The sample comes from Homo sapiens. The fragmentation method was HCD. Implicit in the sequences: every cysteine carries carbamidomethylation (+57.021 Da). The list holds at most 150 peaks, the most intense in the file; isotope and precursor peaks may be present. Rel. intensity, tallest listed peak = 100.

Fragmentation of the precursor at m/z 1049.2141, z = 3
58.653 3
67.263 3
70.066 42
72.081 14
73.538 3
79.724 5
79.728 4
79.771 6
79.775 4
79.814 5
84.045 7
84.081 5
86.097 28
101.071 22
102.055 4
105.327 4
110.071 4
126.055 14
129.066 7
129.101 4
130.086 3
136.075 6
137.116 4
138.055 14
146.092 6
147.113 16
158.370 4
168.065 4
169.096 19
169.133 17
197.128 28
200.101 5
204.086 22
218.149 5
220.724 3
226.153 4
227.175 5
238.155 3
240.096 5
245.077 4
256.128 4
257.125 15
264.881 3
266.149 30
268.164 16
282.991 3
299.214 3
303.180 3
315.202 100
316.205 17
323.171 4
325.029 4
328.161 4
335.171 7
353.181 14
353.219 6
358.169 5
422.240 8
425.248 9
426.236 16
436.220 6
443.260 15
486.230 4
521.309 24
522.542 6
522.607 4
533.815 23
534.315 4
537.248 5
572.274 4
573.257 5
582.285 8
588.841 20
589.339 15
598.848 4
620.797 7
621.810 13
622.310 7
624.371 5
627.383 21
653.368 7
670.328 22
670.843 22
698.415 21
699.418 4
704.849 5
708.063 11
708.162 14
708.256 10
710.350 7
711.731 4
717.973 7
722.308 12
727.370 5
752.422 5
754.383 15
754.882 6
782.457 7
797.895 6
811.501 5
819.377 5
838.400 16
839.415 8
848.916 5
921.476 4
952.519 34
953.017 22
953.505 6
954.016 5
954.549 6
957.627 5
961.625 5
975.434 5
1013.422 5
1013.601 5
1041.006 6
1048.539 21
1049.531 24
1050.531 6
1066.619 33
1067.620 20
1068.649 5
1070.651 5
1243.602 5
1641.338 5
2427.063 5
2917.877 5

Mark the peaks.
  70.07 Imm-P
  72.08 Imm-V
  84.05 Imm-E-18
  84.08 Imm-K-17
  86.10 Imm-L/I
  101.07 Imm-Q
  102.06 Imm-E
  110.07 Imm-H
  129.07 internal GA
  129.10 y1-18
  130.09 y1-17
  147.11 y1
  169.10 internal PA
  169.13 a2
  197.13 b2
  200.10 internal AQ
  218.15 y2
  256.13 internal PAS
  257.13 internal QQ
  266.15 internal PAP
  268.16 b3
  315.20 y3
  316.21 y3 iso1
  323.17 internal PAPG
  328.16 internal AQQ
  353.18 internal PPAS
  358.17 internal TGAQ
  422.24 b5
  425.25 y4-18
  426.24 y4-17
  443.26 y4
  521.31 b6
  533.82 y11^2
  534.32 y11^2 iso1
  588.84 y12-18^2
  589.34 y12-18^2 iso1
  621.81 b13^2
  622.31 b13^2 iso1
  627.38 y6
  653.37 y13-17^2
  670.33 b14^2
  698.42 y7
  699.42 y7 iso1
  754.38 b16^2
  754.88 b16^2 iso1
  797.90 b17^2
  811.50 y8
  839.42 b18-18^2
  952.52 y20^2
  953.02 y20^2 iso1
  1066.62 y11
  1067.62 y11 iso1

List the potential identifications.
VPAPGVPHSDVGEPPASTGAQQPSALAALQPAK (prob. 99%)